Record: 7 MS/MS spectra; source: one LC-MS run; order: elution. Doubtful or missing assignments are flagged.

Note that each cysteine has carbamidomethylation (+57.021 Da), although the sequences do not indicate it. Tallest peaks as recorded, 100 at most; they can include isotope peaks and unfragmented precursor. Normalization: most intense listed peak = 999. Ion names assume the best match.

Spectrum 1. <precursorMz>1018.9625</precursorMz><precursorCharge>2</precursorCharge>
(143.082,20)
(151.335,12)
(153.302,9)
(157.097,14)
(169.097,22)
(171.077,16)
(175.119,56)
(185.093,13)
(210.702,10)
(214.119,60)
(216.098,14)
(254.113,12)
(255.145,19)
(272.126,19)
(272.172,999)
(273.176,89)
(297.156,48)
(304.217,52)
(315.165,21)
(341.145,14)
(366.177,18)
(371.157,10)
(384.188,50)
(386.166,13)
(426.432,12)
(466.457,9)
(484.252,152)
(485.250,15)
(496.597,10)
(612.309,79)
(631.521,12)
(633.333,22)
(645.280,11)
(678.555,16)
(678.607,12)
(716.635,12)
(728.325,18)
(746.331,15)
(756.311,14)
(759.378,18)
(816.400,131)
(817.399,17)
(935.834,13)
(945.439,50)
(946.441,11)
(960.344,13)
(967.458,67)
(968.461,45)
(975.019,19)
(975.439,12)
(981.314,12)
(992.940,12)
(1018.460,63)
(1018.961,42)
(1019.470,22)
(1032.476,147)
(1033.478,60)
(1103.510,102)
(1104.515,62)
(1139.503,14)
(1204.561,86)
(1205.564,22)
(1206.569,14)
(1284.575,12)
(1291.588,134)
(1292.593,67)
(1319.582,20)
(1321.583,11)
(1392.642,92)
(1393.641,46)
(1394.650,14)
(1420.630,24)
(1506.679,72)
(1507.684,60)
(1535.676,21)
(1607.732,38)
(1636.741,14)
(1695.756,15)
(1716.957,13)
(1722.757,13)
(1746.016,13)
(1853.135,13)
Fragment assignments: 143.082 b2, 175.119 y1, 214.119 b3, 216.098 TN internal, 255.145 y2-NH3, 272.172 y2, 273.176 y2 M+1, 297.156 b4-H2O, 315.165 b4, 341.145 QPD internal, 484.252 y4, 485.250 y4 M+1, 612.309 y5, 645.280 b7, 728.325 b8-H2O, 746.331 b8, 759.378 y6, 816.400 y7, 817.399 y7 M+1, 945.439 y8, 946.441 y8 M+1, 1018.961 parent(2+), 1019.470 parent(2+) M+1, 1032.476 y9, 1033.478 y9 M+1, 1103.510 y10, 1104.515 y10 M+1, 1204.561 y11, 1205.564 y11 M+1, 1206.569 y11 M+2, 1291.588 y12, 1292.593 y12 M+1, 1392.642 y13, 1393.641 y13 M+1, 1394.650 y13 M+2, 1506.679 y14, 1507.684 y14 M+1, 1607.732 y15, 1722.757 y16
Likeliest peptide: AAATS(+27.99)TNTSTASEGFQPDPR, 0.50; else AAATST(+27.99)NTSTASEGFQPDPR, 0.35
The peaks do not settle the modification site.

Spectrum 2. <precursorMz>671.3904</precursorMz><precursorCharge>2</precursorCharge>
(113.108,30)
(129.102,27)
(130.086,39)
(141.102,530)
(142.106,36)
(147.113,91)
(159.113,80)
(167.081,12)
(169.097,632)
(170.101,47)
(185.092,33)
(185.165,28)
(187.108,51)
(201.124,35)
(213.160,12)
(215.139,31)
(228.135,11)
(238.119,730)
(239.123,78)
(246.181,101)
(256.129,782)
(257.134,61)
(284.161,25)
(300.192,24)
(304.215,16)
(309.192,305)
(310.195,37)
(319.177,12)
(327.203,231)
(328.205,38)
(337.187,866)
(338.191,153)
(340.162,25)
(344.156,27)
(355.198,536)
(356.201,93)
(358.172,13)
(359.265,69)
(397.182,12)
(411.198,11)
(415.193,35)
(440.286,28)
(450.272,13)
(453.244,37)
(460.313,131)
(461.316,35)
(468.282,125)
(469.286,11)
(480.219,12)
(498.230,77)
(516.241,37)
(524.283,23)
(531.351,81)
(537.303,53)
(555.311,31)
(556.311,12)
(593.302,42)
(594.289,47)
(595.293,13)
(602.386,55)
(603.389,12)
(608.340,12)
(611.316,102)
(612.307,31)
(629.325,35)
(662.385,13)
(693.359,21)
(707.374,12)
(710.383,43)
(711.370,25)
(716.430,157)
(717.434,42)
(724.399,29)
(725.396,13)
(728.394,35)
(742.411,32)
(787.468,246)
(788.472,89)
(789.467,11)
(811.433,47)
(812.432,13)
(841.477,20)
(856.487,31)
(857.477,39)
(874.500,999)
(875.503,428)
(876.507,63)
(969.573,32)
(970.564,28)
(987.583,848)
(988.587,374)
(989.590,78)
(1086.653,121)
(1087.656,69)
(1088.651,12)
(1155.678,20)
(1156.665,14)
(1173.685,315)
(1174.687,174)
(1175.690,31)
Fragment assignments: 129.102 y1-H2O, 130.086 y1-NH3, 141.102 a2, 142.106 a2 M+1, 147.113 y1, 159.113 SV-CO internal, 169.097 b2, 170.101 b2 M+1, 185.165 VI-CO internal, 187.108 SV internal, 201.124 IS internal, 213.160 VI internal, 215.139 TI internal, 228.135 a3, 238.119 b3-H2O, 239.123 b3-H2O M+1, 246.181 y2, 256.129 b3, 257.134 b3 M+1, 300.192 SVI internal, 327.203 a4, 328.205 a4 M+1, 337.187 b4-H2O, 338.191 b4-H2O M+1, 344.156 SANA internal, 355.198 b4, 356.201 b4 M+1, 358.172 NAAT internal, 359.265 y3, 440.286 a5, 450.272 b5-H2O, 460.313 y4, 461.316 y4 M+1, 468.282 b5, 469.286 b5 M+1, 531.351 y5, 537.303 b6-H2O, 555.311 b6, 556.311 b6 M+1, 602.386 y6, 603.389 y6 M+1, 608.340 b7-H2O, 662.385 parent-H2O(2+), 716.430 y7, 717.434 y7 M+1, 787.468 y8, 788.472 y8 M+1, 811.433 b9, 812.432 b9 M+1, 856.487 y9-H2O, 857.477 y9-NH3, 874.500 y9, 875.503 y9 M+1, 876.507 y9 M+2, 969.573 y10-H2O, 970.564 y10-NH3, 987.583 y10, 988.587 y10 M+1, 989.590 y10 M+2, 1086.653 y11, 1087.656 y11 M+1, 1088.651 y11 M+2, 1155.678 y12-H2O, 1156.665 y12-NH3, 1173.685 y12, 1174.687 y12 M+1, 1175.690 y12 M+2
Likeliest peptide: (+26.02)-AASVISANAATIVK, 0.85; else something unlisted, 0.15

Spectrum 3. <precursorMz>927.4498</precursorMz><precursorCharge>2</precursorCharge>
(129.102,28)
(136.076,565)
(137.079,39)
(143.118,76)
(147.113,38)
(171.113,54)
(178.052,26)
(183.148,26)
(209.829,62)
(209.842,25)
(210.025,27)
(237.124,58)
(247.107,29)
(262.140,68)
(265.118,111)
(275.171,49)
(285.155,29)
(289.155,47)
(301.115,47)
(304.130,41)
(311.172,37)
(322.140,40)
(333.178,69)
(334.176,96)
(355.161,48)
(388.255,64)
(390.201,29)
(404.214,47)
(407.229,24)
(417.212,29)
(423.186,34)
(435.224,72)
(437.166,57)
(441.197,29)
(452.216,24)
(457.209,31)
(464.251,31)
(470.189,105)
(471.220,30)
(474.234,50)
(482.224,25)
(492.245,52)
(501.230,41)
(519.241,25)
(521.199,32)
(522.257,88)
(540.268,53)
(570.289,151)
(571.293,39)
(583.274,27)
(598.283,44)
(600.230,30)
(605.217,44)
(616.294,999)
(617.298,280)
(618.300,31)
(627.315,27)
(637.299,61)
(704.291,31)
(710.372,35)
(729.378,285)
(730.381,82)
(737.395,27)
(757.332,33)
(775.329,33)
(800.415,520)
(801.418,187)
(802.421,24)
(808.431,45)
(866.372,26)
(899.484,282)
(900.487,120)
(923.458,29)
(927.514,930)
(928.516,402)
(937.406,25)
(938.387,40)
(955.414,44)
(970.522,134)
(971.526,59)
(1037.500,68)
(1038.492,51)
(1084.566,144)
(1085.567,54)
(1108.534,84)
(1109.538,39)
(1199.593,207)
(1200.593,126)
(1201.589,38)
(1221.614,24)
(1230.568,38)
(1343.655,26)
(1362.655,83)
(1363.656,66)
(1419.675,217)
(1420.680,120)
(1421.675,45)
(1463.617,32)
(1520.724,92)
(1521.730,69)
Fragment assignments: 129.102 y1-H2O, 136.076 Y immonium, 137.079 Y immonium M+1, 143.118 a2, 147.113 y1, 171.113 b2, 237.124 YT-CO internal, 247.107 YT-H2O internal, 262.140 y2, 265.118 YT internal, 285.155 NAV internal, 301.115 DNA internal, 304.130 YTG-H2O internal, 322.140 YTG internal, 333.178 y3, 334.176 b3, 355.161 PS(+27.99)AA internal, 404.214 y4, 407.229 a4, 417.212 b4-H2O, 435.224 b4, 437.166 TGYD internal, 464.251 a5, 470.189 PS(+27.99)AAD internal, 474.234 b5-H2O, 492.245 b5, 501.230 y5-H2O, 519.241 y5, 598.283 y6-H2O, 616.294 y6, 617.298 y6 M+1, 618.300 y6 M+2, 637.299 b6-H2O, 729.378 y7, 730.381 y7 M+1, 800.415 y8, 801.418 y8 M+1, 802.421 y8 M+2, 866.372 b8-H2O, 899.484 y9, 900.487 y9 M+1, 937.406 b9-H2O, 938.387 b9-NH3, 955.414 b9, 970.522 y10, 971.526 y10 M+1, 1084.566 y11, 1085.567 y11 M+1, 1199.593 y12, 1200.593 y12 M+1, 1201.589 y12 M+2, 1362.655 y13, 1363.656 y13 M+1, 1419.675 y14, 1420.680 y14 M+1, 1421.675 y14 M+2, 1520.724 y15, 1521.730 y15 M+1
Likeliest peptide: GLYTGYDNAVALPS(+27.99)AADK, 0.90

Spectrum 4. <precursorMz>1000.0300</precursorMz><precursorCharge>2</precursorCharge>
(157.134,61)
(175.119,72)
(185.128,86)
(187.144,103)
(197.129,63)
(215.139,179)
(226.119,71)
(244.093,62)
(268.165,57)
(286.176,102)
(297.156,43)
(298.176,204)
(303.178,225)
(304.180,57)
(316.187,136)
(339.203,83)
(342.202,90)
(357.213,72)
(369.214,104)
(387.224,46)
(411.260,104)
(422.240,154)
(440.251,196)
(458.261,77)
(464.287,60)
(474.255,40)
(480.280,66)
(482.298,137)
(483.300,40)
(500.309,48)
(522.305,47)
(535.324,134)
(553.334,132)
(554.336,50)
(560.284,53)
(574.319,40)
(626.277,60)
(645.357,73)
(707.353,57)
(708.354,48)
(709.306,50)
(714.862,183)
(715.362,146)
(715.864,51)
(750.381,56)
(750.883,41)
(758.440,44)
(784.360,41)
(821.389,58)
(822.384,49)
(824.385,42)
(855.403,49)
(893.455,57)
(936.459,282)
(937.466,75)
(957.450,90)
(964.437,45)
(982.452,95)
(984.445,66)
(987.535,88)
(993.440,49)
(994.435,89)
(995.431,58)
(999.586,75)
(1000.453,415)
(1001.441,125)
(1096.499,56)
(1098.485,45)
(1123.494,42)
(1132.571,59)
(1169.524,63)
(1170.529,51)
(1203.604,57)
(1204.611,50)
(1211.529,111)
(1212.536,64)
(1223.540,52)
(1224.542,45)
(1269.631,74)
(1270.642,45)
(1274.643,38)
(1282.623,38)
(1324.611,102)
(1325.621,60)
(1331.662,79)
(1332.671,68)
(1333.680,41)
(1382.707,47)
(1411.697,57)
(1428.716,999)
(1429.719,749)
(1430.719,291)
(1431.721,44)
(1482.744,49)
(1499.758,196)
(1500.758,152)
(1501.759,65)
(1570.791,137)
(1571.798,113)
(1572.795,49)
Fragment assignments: 157.134 IA-CO internal, 185.128 IA internal, 187.144 a2, 197.129 b2-H2O, 215.139 b2, 226.119 APG internal, 244.093 EN internal, 268.165 TIA-H2O internal, 286.176 TIA internal, 297.156 AAPG internal, 298.176 b3-H2O, 316.187 b3, 357.213 TIAA internal, 411.260 b4-H2O, 482.298 b5-H2O, 483.300 b5-H2O M+1, 500.309 b5, 553.334 b6-H2O, 554.336 b6-H2O M+1, 574.319 y5, 645.357 y6, 714.862 y14(2+), 715.362 y14(2+) M+1, 715.864 y14(2+) M+2, 750.381 y15(2+), 750.883 y15(2+) M+1, 758.440 y7, 1132.571 y10, 1203.604 y11, 1204.611 y11 M+1, 1274.643 y12, 1331.662 y13, 1332.671 y13 M+1, 1333.680 y13 M+2, 1411.697 y14-NH3, 1428.716 y14, 1429.719 y14 M+1, 1430.719 y14 M+2, 1431.721 y14 M+3, 1499.758 y15, 1500.758 y15 M+1, 1501.759 y15 M+2, 1570.791 y16, 1571.798 y16 M+1, 1572.795 y16 M+2
Likeliest peptide: TLTIAAPGAAS(+27.99)MQLAENALK, 0.85; else something unlisted, 0.15

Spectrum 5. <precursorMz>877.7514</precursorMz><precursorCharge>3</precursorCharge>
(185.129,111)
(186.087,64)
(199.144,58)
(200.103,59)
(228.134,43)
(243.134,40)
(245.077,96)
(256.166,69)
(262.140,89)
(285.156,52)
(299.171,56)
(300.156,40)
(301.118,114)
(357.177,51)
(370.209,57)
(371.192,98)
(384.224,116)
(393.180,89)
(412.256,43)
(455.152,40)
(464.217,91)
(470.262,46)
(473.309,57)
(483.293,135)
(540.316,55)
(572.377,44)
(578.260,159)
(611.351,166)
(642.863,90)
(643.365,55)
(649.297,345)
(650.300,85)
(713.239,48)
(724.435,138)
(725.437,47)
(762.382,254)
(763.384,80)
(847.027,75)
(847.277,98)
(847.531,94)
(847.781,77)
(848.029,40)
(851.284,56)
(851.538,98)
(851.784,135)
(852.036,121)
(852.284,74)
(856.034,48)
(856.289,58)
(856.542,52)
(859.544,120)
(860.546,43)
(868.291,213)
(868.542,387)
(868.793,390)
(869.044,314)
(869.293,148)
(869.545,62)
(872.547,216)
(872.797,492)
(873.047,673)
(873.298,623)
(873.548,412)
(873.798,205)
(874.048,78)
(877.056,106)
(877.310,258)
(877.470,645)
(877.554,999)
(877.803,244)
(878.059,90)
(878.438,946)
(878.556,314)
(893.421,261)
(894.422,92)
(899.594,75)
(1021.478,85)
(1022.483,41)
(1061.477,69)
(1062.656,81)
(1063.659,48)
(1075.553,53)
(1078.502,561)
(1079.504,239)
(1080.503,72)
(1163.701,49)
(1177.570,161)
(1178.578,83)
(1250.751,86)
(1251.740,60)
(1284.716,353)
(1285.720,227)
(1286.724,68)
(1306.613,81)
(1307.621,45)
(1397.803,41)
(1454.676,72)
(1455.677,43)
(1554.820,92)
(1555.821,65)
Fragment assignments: 185.129 b2, 228.134 VGA internal, 256.166 b3, 262.140 y2, 285.156 QVG internal, 299.171 AQV internal, 300.156 AIS(+27.99) internal, 357.177 GAIS(+27.99) internal, 370.209 IANA internal, 371.192 AIS(+27.99)A internal, 384.224 b4, 393.180 y3, 412.256 IAQV internal, 464.217 y4, 483.293 b5, 540.316 b6, 578.260 y5, 611.351 b7, 649.297 y6, 650.300 y6 M+1, 724.435 b8, 725.437 b8 M+1, 762.382 y7, 763.384 y7 M+1, 893.421 y8, 894.422 y8 M+1, 1021.478 y9, 1022.483 y9 M+1, 1061.477 y10-NH3, 1078.502 y10, 1079.504 y10 M+1, 1080.503 y10 M+2, 1177.570 y11, 1178.578 y11 M+1, 1306.613 y12, 1307.621 y12 M+1, 1454.676 b15, 1455.677 b15 M+1
Likeliest peptide: AIAQVGAIS(+27.99)AGNDEEVGQMIANAMDK, 0.80; else something unlisted, 0.20

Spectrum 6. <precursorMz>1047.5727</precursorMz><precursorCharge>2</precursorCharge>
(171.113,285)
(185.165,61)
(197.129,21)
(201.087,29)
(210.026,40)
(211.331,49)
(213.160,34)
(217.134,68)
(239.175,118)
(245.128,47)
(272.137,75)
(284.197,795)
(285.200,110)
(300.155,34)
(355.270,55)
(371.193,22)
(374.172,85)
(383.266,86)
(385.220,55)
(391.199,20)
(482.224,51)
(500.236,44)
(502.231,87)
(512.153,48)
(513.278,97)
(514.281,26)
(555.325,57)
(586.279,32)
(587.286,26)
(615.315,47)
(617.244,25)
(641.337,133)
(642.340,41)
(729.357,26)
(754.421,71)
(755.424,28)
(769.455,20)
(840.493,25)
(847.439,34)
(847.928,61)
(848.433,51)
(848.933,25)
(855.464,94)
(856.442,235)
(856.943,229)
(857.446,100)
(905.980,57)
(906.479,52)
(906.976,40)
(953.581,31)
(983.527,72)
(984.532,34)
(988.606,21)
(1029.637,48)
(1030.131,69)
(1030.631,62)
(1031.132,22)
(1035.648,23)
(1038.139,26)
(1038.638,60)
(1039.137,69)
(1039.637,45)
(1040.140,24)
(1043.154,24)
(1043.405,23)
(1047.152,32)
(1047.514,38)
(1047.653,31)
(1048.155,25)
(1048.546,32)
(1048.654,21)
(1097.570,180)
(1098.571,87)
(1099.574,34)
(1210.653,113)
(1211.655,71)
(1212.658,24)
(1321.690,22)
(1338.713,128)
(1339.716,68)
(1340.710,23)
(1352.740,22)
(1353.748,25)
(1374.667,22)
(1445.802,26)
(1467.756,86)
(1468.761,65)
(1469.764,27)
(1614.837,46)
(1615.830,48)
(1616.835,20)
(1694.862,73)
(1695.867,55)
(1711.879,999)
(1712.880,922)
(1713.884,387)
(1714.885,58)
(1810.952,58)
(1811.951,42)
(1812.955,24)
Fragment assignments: 171.113 b2, 185.165 VI-CO internal, 197.129 VP internal, 213.160 VI internal, 217.134 PF-CO internal, 245.128 PF internal, 272.137 y2, 284.197 b3, 285.200 b3 M+1, 355.270 a4, 371.193 EQL internal, 374.172 PFE internal, 383.266 b4, 385.220 y3, 502.231 PFEQ internal, 513.278 y4, 514.281 y4 M+1, 615.315 PFEQL internal, 641.337 y5, 642.340 y5 M+1, 729.357 PFEQLN internal, 754.421 y6, 755.424 y6 M+1, 847.439 y14-H2O(2+), 847.928 y14-NH3(2+), 848.433 y14-NH3(2+) M+1, 848.933 y14-NH3(2+) M+2, 855.464 y7, 856.442 y14(2+), 856.943 y14(2+) M+1, 857.446 y14(2+) M+2, 905.980 y15(2+), 906.479 y15(2+) M+1, 906.976 y15(2+) M+2, 983.527 y8, 984.532 y8 M+1, 1097.570 y9, 1098.571 y9 M+1, 1099.574 y9 M+2, 1210.653 y10, 1211.655 y10 M+1, 1212.658 y10 M+2, 1321.690 y11-NH3, 1338.713 y11, 1339.716 y11 M+1, 1340.710 y11 M+2, 1467.756 y12, 1468.761 y12 M+1, 1469.764 y12 M+2, 1614.837 y13, 1615.830 y13 M+1, 1616.835 y13 M+2, 1694.862 y14-NH3, 1695.867 y14-NH3 M+1, 1711.879 y14, 1712.880 y14 M+1, 1713.884 y14 M+2, 1714.885 y14 M+3, 1810.952 y15, 1811.951 y15 M+1, 1812.955 y15 M+2
Likeliest peptide: AVIVPFEQLNQTLQQIN(-17.03)R, 0.75; else something unlisted, 0.25

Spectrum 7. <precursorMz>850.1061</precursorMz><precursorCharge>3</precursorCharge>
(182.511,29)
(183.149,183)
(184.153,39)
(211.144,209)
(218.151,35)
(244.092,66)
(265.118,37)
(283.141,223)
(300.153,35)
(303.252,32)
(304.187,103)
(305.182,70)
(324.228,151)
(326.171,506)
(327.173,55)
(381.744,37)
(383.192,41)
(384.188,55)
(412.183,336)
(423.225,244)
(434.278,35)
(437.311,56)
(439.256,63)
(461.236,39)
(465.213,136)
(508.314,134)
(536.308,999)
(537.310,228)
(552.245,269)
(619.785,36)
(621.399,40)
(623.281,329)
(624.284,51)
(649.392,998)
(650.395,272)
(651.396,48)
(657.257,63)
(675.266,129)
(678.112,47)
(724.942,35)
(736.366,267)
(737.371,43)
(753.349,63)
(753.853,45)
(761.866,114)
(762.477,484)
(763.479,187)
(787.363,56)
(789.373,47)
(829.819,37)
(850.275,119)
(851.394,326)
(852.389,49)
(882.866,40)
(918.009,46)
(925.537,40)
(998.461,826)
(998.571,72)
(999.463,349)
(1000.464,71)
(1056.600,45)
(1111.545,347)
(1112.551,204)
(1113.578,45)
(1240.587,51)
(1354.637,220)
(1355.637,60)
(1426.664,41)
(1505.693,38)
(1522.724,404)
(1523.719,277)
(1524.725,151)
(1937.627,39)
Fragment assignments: 183.149 a2, 184.153 a2 M+1, 211.144 b2, 218.151 y2, 244.092 NE internal, 265.118 YT internal, 283.141 PAN internal, 300.153 DIA internal, 305.182 y3, 324.228 PLL internal, 326.171 b3, 327.173 b3 M+1, 384.188 TPAN internal, 412.183 PANE internal, 423.225 b4, 437.311 PLLI internal, 439.256 DPLL internal, 465.213 y4, 508.314 a5, 536.308 b5, 537.310 b5 M+1, 552.245 y5, 621.399 a6, 623.281 y6, 624.284 y6 M+1, 649.392 b6, 650.395 b6 M+1, 651.396 b6 M+2, 736.366 y7, 737.371 y7 M+1, 753.349 y14-NH3(2+), 753.853 y14-NH3(2+) M+1, 761.866 y14(2+), 762.477 b7, 763.479 b7 M+1, 925.537 b8, 998.461 y9, 999.463 y9 M+1, 1000.464 y9 M+2, 1111.545 y10, 1112.551 y10 M+1, 1240.587 y11, 1354.637 y12, 1355.637 y12 M+1, 1505.693 y14-NH3, 1522.724 y14, 1523.719 y14 M+1, 1524.725 y14 M+2
Likeliest peptide: (+26.02)-LADPLLIYTPANEIFDIASCSAK, 0.90

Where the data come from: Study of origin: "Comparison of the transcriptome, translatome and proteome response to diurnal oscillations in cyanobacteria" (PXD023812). Material from Synechocystis sp. PCC 6803 substr. GT-I was analysed. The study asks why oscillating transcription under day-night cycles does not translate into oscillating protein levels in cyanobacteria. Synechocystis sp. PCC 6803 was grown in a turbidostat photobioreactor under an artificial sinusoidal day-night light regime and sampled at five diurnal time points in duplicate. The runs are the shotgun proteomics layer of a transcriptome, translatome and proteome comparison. The sample: strain: PCC 6803 substrain GT-I; material: cells; medium: BG-11; setting: turbidostat photobioreactor, artificial day-night light regime, 7% CO2. Digestion of the proteins employed trypsin. Instrument = Q Exactive HF; fragmentation = HCD.